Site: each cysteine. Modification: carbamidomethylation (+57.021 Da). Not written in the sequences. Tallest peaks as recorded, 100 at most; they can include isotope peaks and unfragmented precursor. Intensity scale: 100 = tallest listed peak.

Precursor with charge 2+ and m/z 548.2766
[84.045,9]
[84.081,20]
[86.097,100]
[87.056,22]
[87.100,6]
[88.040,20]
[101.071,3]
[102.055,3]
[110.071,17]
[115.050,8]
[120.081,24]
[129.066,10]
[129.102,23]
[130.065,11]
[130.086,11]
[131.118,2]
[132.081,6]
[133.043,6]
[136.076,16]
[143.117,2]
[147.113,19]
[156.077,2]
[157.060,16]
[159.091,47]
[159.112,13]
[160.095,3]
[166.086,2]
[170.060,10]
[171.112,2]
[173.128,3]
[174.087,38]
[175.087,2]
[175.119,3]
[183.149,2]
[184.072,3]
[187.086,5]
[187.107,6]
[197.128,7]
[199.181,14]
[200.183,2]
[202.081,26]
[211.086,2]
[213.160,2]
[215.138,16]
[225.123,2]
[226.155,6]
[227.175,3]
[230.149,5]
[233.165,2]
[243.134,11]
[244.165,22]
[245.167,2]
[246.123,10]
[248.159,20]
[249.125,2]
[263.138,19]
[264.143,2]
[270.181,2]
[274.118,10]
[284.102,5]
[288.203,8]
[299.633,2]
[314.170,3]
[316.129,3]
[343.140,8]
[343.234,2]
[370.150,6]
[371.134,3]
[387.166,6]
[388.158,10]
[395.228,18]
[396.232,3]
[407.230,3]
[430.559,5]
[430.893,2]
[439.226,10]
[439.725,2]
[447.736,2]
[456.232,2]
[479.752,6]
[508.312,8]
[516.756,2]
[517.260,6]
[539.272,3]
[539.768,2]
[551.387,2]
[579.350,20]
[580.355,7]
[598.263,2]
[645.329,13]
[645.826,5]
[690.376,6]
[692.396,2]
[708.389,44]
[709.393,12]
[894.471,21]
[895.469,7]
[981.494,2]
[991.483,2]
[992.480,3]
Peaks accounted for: 147.113 [y1 +K], 248.159 [y2 +T], 395.228 [y3 +F], 508.312 [y4 +L], 579.350 [y5 +A], 708.389 [y6 +E], 894.471 [y7 +W], 447.736 [y7^2], 981.494 [y8 +S], 202.081 [b2 +NS], 388.158 [b3 +W], 129.102 [y1-H2O], 130.086 [y1-NH3], 230.149 [y2-H2O], 690.376 [y6-H2O], 439.226 [y7-NH3^2], 184.072 [b2-H2O], 370.150 [b3-H2O], 371.134 [b3-NH3], 87.056 [a1], 174.087 [a2], 539.272 [parent-H2O^2], 246.123 [int(SW-CO)], 274.118 [int(SW)], 314.170 [int(EAL)], 316.129 [int(WE)], 387.166 [int(WEA)], 84.045 [immonium E-H2O], 84.081 [immonium K-NH3], 86.097 [immonium L/I], 102.055 [immonium E], 120.081 [immonium F], 159.091 [immonium W], 87.100 [immonium L/I 13C], 160.095 [immonium W 13C], 396.232 [y3 13C], 439.725 [y7-NH3^2 13C], 539.768 [parent-H2O^2 13C], 580.355 [y5 13C], 709.393 [y6 13C], 895.469 [y7 13C]
Candidate peptides:
1. NSWEALFTK (confident)
Modified residues: none
Molecular formula: C51H74N12O15
Mass error: -0.9 ppm
Matched intensity: 62%
Source protein: SWI/SNF-related matrix-associated actin-dependent regulator of chromatin subfamily A containing DEAD/H box 1 (SMARCAD1, Q9H4L7)
Species: Homo sapiens
Stretches of unproven order: none

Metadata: Taxonomy: Homo sapiens. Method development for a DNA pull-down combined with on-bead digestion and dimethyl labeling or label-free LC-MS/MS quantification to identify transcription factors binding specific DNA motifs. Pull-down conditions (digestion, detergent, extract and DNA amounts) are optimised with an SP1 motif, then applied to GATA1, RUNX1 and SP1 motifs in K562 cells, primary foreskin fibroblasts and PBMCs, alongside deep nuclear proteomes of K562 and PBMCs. Fragmentation: HCD.